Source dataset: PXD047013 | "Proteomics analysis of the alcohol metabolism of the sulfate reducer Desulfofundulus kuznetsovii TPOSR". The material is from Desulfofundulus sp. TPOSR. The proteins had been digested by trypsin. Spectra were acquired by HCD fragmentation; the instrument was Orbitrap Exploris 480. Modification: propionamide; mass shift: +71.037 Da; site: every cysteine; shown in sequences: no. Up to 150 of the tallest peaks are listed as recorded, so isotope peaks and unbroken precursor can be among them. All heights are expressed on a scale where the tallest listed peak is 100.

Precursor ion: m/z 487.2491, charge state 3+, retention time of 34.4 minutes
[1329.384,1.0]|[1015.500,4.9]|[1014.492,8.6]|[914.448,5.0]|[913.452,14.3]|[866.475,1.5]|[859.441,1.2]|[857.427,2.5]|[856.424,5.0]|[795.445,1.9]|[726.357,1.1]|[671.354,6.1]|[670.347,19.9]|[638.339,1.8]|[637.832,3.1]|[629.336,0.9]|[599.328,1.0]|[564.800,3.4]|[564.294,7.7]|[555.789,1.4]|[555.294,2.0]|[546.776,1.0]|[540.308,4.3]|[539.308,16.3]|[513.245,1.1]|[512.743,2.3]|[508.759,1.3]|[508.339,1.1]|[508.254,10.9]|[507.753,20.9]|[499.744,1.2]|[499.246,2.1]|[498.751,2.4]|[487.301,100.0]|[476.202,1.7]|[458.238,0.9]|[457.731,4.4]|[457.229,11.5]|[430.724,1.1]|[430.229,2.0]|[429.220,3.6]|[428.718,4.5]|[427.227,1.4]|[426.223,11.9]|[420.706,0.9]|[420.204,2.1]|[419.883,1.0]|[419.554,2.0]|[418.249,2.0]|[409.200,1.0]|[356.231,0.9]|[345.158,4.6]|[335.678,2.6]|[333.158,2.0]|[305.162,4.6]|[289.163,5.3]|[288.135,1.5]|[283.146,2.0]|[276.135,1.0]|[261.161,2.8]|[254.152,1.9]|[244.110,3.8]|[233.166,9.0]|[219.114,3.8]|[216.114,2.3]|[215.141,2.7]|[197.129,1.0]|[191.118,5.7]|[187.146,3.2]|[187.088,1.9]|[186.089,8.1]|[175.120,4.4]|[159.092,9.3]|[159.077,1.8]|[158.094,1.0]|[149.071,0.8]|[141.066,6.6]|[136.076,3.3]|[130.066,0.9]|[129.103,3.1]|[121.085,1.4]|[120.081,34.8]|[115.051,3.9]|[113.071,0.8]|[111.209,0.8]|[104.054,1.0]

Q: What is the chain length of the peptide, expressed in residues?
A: Residue count: 13.

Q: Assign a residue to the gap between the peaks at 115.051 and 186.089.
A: The gap amounts to 71.038; the matching residue is alanine (A) at residue mass 71.037.

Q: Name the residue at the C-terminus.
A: Arginine, symbol R.

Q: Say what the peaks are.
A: 104.05 is immonium M, 115.05 is b2, 120.08 is immonium F, 121.09 is immonium F isotope, 141.07 is internal-TG-H2O, 158.09 is a3, 159.08 is internal-TG, 159.09 is immonium W, 175.12 is y1, 186.09 is b3, 187.15 is internal-LT-CO, 191.12 is internal-AF-CO, 197.13 is internal-LT-H2O, 215.14 is internal-LT, 216.11 is internal-GW-CO, 219.11 is internal-AF, 233.17 is internal-FL-CO, 244.11 is internal-GW, 261.16 is internal-FL, 276.14 is internal-GAF, 289.16 is y2, 305.16 is a4, 333.16 is b4, 335.68 is y5^2+, 345.16 is internal-TGW, 409.20 is y3-NH3, 420.20 is y6-NH3^2+, 420.71 is y6-NH3^2+ isotope, 426.22 is y3, 427.23 is y3 isotope, 428.72 is y6^2+, 429.22 is y6^2+ isotope, 457.23 is y7^2+, 457.73 is y7^2+ isotope, 498.75 is y8-H2O^2+, 507.75 is y8^2+, 508.25 is y8^2+ isotope, 508.76 is y8^2+ 2nd isotope, 539.31 is y4, 540.31 is y4 isotope, 555.29 is y9-H2O^2+, 564.29 is y9^2+, 564.80 is y9^2+ isotope, 637.83 is y10^2+, 638.34 is y10^2+ isotope, 670.35 is y5, 671.35 is y5 isotope, 856.42 is y6, 857.43 is y6 isotope, 913.45 is y7, 914.45 is y7 isotope, 1014.49 is y8, 1015.50 is y8 isotope

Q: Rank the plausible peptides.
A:
* GGAFLTGWMLHNR, probability 99%

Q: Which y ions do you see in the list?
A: y1, y2, y3, y4, y5, y6, y7, y8, y9 and y10.

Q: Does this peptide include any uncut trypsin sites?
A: No missed cleavages.